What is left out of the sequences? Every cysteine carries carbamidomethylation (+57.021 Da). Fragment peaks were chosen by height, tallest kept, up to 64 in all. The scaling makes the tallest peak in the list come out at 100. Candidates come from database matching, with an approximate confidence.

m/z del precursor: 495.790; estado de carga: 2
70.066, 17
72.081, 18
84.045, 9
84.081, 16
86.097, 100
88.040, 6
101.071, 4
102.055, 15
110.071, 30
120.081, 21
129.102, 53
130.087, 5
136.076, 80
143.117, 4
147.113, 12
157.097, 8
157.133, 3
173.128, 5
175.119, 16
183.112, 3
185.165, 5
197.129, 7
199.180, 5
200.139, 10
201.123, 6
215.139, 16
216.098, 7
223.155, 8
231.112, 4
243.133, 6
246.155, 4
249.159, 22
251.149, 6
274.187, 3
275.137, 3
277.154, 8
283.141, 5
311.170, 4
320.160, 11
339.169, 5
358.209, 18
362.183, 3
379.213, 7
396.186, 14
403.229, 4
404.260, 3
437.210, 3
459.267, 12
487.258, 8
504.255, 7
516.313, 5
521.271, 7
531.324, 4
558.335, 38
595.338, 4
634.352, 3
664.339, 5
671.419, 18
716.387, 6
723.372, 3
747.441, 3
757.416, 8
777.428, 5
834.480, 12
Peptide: GVYIVNVAR
Confidence: very high, 99%
Mods: none
Molecular formula: C45H75N13O12
Theoretical neutral mass: 989.5658 Da
Cleavages seen: 6 of 8
Taxon: Nasonia vitripennis
Neutral mass: 989.565 Da
Order not fixed by the main ion series: G1-V2, N6-V7
Peaks accounted for: 72.081 [immonium V], 86.097 [immonium L/I], 129.102 [a2], 136.076 [immonium Y], 157.097 [b2], 175.119 [y1], 246.155 [y2], 249.159 [internal YI-CO], 277.154 [internal YI], 320.160 [b3], 459.267 [y4], 558.335 [y5], 671.419 [y6], 834.480 [y7]

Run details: Material from Nasonia vitripennis was analysed. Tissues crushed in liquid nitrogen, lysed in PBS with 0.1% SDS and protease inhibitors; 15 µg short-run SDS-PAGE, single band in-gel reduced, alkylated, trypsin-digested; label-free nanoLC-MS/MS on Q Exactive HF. Protease for the digest: trypsin. Mass spectrometer used: Q Exactive HF.